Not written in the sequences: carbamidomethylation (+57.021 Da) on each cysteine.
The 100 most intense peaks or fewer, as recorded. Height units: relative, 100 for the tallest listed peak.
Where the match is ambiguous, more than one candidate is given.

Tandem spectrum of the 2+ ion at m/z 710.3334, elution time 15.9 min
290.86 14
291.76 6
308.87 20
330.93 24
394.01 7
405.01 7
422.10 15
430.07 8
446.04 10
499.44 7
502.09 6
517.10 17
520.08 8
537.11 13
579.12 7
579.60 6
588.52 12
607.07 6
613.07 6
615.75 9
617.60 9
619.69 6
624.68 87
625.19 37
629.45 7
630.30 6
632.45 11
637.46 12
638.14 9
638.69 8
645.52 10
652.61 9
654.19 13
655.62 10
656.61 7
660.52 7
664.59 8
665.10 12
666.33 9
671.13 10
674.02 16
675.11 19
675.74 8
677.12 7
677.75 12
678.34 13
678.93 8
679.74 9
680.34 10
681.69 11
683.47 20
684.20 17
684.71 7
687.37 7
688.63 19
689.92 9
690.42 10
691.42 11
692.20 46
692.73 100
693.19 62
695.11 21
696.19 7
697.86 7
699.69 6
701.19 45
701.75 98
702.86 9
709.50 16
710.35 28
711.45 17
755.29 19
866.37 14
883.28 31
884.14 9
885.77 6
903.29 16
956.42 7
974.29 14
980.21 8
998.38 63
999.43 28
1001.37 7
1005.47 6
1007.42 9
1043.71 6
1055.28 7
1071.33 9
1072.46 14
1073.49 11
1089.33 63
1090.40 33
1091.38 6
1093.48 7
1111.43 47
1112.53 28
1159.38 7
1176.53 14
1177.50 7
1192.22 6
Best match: GNHLDQTHADSPK
Probability correct: 99%
Error: -1.1 ppm
Intensity explained: 40%
Bond coverage: 10 of 12
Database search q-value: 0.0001
Order not shown by the fragments: S11-K13
Matched peaks: b3 = 308.87 | y3 = 330.93 | a4 = 394.01 | b4-NH3 = 405.01 | b4 = 422.10 | y4 = 446.04 | y5 = 517.10 | b5-NH3 = 520.08 | b5 = 537.11 | y11^2 = 624.68 | y6 = 654.19 | b6 = 665.10 | y12^2 = 681.69 | precursor-H2O^2 = 701.19 | y7 = 755.29 | y8 = 883.28 | y8+i = 884.14 | b8 = 903.29 | b9-H2O = 956.42 | b9 = 974.29 | y9 = 998.38 | y9+i = 999.43 | b10-H2O = 1071.33 | b10 = 1089.33 | b10+i = 1090.40 | y10-H2O = 1093.48 | y10 = 1111.43 | y10+i = 1112.53 | b11-NH3 = 1159.38

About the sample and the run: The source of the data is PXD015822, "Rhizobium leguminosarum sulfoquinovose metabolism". Taxonomy: Rhizobium cf. leguminosarum. Experimental condition: material: whole cell lysate; treatment: sulfoquinovose. The sample was digested using trypsin. Fragmentation was carried out by CID, with LTQ Orbitrap Elite as the instrument. Fragment masses are of low resolution, good to about 0.5 m/z.